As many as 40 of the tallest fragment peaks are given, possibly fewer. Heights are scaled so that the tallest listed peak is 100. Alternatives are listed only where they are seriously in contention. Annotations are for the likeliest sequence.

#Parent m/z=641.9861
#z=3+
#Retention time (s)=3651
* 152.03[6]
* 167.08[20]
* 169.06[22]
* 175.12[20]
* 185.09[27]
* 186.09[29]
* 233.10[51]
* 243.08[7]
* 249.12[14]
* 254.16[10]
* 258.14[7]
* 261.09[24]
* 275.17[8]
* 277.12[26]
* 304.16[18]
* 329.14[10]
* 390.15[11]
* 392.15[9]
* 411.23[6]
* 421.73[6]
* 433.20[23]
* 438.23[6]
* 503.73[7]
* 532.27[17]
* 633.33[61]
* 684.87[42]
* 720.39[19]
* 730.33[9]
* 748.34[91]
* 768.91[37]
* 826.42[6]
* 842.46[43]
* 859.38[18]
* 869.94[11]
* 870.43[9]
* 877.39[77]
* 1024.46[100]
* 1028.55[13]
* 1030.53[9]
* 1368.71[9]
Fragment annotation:
169.06	b2-NH3
186.09	b2
258.14	y2-NH3
275.17	y2
438.23	y3
684.87	y11^2
720.39	y12^2
768.91	y13^2
826.42	y14^2
869.94	y15^2
1030.53	y8
1368.71	y11
Best hit: GQSDPAPLQHQLDVYQK [near certain, 99%]
Molecular formula: C84H130N24O28; Cleavages seen: 8 of 16; From protein: Transketolase (Tkt, G3GUU5); Position in protein: 188-204; Species: Cricetulus griseus; Termini: one end was not made by the enzyme

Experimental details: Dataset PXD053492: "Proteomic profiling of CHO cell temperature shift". The biological material was derived from Cricetulus griseus. Sample details: strain: CHO-K1 (monoclonal antibody producing); material: cells; medium: SFM-II; treatment: 37 °C (no shift). Protein cleavage by trypsin. Instrument and fragmentation method: Orbitrap Eclipse, HCD.